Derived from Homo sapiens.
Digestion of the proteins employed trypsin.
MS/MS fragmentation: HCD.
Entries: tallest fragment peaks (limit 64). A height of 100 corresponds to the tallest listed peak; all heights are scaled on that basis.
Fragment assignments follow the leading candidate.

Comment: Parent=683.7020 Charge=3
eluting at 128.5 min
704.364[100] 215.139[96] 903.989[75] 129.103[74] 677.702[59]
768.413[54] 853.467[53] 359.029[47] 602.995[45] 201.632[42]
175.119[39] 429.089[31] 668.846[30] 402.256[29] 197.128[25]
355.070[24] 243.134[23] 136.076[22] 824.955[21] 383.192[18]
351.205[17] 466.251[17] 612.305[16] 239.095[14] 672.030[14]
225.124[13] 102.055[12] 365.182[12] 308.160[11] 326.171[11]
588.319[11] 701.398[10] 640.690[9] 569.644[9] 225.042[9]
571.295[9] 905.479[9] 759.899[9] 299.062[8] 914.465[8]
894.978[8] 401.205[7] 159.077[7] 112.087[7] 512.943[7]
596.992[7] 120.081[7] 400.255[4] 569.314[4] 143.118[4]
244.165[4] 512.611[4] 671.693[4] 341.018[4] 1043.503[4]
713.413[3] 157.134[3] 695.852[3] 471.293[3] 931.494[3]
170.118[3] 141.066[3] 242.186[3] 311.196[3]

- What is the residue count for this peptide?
  Peptide length = 18 residues.

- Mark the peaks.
  - 102.055: a1
- 112.087: imm. R-NH3
- 136.076: imm. Y
- 141.066: TG-H2O internal
- 159.077: TG internal
- 175.119: y1
- 201.632: y3^2+
- 215.139: a2
- 225.124: b2-H2O
- 242.186: LK internal
- 243.134: b2
- 326.171: b3-H2O
- 351.205: y6^2+
- 383.192: b4-H2O
- 400.255: TGLK internal
- 401.205: b4
- 402.256: y3
- 466.251: y8^2+
- 569.314: y15^3+
- 571.295: y5-NH3
- 588.319: y5
- 602.995: y16^3+
- 612.305: y10^2+
- 640.690: y17^3+
- 668.846: y11^2+
- 677.702: parent-H2O^3+
- 695.852: y12-NH3^2+
- 701.398: y6
- 704.364: y12^2+
- 713.413: b7
- 759.899: y13-NH3^2+
- 768.413: y13^2+
- 824.955: y14^2+
- 853.467: y15^2+
- 894.978: y16-H2O^2+
- 903.989: y16^2+
- 914.465: y8-NH3
- 931.494: y8
- 1043.503: y9-NH3

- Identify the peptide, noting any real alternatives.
  ELTGLKALYETELADARR
Est. probability: 99%